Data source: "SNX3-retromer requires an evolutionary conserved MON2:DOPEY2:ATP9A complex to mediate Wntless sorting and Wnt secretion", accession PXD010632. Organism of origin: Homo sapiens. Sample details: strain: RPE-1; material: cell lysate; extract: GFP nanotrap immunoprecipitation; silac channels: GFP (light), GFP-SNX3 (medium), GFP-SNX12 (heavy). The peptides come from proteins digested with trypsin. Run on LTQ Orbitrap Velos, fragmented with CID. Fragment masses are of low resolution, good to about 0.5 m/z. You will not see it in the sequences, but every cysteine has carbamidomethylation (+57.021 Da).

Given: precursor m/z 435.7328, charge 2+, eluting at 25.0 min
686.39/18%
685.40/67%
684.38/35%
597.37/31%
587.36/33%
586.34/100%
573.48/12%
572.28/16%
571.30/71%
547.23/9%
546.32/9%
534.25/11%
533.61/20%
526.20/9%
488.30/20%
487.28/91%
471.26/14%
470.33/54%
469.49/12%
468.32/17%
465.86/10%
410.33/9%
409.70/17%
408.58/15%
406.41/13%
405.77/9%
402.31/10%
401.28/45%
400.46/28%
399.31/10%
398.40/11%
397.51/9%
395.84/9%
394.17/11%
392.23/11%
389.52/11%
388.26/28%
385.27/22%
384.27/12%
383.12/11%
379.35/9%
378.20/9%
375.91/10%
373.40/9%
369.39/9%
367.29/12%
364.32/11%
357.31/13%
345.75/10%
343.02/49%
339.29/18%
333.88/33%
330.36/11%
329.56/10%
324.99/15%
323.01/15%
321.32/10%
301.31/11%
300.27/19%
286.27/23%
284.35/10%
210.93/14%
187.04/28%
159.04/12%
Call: GEITGEVR[Label:13C(6)15N(4)]
Estimated confidence: 0.50
Next best: GELTGEVR[Label:13C(6)15N(4)] - 0.50
Mass alone cannot separate the I and L versions.
Fragment matches (first sequence): a(2) 159.04; b(2) 187.04; y(2) 284.35; b(3) 300.27; y(6) 2+ 343.02; b(4) 401.28; b(4) iso1 402.31; y(4) 470.33; y(4) iso1 471.26; y(5) 571.30; y(5) iso1 572.28; y(6) 684.38